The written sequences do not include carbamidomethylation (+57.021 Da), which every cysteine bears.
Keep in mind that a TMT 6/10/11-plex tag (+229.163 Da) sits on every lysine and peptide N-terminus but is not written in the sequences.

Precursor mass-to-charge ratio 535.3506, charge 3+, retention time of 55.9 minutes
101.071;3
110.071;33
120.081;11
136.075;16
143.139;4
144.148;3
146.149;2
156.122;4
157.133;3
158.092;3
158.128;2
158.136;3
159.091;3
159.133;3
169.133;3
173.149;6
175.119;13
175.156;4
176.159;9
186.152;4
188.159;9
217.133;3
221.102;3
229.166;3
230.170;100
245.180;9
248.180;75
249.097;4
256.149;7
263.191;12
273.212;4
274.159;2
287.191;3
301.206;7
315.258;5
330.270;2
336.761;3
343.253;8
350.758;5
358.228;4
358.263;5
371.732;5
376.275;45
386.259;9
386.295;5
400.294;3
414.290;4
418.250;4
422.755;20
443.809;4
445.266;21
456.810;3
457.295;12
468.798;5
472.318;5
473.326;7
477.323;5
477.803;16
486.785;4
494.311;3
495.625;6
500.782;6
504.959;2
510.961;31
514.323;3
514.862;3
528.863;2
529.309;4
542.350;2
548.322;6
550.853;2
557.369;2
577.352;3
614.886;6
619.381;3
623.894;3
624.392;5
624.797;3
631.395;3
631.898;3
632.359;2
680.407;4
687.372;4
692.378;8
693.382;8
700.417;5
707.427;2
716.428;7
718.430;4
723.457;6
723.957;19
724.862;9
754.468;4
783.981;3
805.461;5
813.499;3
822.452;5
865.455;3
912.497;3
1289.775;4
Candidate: IKVSGLGDK
Assignment confidence: fairly high
Chemical formula: C64[13C]12H133N14[15N]3O19 | Share of listed intensity explained: 27% | Backbone bonds with an ion: 8 of 8 | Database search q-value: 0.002 | Organism: Mus musculus | Precursor neutral mass: 1603.030 Da
Annotation: 230.17 (intact tag), 315.26 (a1+), 343.25 (b1+), 350.76 (b2++), 358.26 (y1-H2O+), 376.28 (y1+), 400.29 (b3++), 443.81 (b4++), 472.32 (b5++), 528.86 (b6++), 548.32 (y3+), 557.37 (b7++), 614.89 (b8++), 631.40 (y8++), 631.90 (y8++ iso1), 700.42 (y5-H2O+), 718.43 (y5+), 805.46 (y6+)

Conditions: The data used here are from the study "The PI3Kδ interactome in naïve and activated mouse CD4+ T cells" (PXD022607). organism=Mus musculus. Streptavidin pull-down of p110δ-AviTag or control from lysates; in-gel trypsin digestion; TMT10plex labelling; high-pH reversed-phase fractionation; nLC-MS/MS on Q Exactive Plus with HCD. The sample: material: CD4+ T cell blasts; extract: streptavidin affinity purification; mixed: p110δ-AviTag vs control pull-down, unstimulated vs TCR-stimulated. Digested with trypsin. Peptides were fragmented with HCD and the spectra were recorded on Q Exactive Plus.